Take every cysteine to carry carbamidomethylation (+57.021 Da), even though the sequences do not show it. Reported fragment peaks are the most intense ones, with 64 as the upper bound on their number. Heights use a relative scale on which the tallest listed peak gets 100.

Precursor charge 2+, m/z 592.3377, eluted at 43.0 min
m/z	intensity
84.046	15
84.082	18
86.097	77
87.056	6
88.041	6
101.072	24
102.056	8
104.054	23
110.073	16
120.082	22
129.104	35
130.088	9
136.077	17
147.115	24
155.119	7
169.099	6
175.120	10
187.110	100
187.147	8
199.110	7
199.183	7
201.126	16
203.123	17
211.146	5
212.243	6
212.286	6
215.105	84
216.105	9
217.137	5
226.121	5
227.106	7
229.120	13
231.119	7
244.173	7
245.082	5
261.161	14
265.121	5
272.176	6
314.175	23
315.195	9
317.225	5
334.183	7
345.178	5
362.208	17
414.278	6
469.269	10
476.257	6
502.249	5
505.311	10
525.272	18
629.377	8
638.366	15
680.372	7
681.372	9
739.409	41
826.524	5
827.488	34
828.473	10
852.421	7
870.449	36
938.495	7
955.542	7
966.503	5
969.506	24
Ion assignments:
y(1) +R 175.120
y(2) +P 272.176
y(5) +PFL 629.377
y(5)(2+) 315.195
y(7) +PT 827.488
y(8) +Q 955.542
b(2) +VE 229.120
y(8)-H2O(2+) 469.269
a(2) 201.126
immonium E-H2O 84.046
immonium L/I 86.097
immonium Q 101.072
immonium E 102.056
immonium F 120.082
Match: VEQPTPFLPR - 0.50
Neutral mass: 1182.661 Da

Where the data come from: In terms of species, the sample is from Homo sapiens. Sample conditions: strain: HK-2; material: cells; treatment: sodium oxalate. Cleavage enzyme: trypsin. Instrument and fragmentation method: Q Exactive, HCD.